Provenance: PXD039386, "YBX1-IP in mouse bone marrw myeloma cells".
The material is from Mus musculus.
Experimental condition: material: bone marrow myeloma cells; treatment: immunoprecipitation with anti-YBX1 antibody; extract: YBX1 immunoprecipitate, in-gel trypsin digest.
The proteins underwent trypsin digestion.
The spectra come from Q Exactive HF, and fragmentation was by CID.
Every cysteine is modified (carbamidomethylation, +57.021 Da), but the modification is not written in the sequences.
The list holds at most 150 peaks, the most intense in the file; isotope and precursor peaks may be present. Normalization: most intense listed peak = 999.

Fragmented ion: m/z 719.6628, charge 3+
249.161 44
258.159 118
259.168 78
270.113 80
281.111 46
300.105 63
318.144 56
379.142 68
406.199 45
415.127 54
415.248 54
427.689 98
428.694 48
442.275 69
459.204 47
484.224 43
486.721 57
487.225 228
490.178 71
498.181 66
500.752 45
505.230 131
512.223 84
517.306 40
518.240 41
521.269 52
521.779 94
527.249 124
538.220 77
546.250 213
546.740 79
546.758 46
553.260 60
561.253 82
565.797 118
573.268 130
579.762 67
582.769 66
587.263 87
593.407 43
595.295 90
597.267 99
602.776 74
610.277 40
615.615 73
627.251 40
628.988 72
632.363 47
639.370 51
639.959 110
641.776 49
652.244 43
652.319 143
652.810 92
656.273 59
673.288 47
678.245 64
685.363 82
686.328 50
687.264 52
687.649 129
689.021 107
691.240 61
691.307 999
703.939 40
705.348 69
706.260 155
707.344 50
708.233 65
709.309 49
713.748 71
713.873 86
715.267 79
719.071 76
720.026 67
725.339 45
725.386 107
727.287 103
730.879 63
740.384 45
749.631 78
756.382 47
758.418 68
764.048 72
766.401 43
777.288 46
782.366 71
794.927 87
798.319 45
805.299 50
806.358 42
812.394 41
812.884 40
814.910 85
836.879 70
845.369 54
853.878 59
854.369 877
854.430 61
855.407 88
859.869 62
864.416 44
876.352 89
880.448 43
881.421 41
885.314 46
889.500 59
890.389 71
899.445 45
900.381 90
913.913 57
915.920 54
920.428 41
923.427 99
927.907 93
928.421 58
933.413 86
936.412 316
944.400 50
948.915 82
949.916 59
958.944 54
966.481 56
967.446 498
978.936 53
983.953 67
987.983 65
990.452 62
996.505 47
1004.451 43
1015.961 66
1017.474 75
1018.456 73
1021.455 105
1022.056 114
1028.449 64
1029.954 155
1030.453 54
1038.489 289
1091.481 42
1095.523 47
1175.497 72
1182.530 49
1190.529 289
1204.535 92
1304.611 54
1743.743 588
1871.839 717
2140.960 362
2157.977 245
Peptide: VWKPGDECFALYWEDNK
Assignment confidence: confident, 99%
Modified residues: only the fixed ones | Formula: C100H137N23O29S | Error: -0.4 ppm | Explained intensity: 40% | Protein's organism: Mus musculus | Measured neutral mass: 2155.967 Da | Order not fixed by the main ion series: V1-W2, P4-E7, E14-D15, N16-K17
Peak assignments:
  258.159 a2
  379.142 internal CFA
  427.689 y6^2+
  484.224 y7^2+
  486.721 b8^2+
  487.225 y4-18
  505.230 y4
  587.263 b10-17^2+
  652.319 b11^2+
  673.288 y10^2+
  691.307 y5
  725.339 b12-17^2+
  812.394 b7
  854.369 y6
  927.907 y15-17^2+
  936.412 y15^2+
  948.915 b15^2+
  967.446 y7
  1021.455 y8-17
  1038.489 y8
  1190.529 b10
  1743.743 y14
  1871.839 y15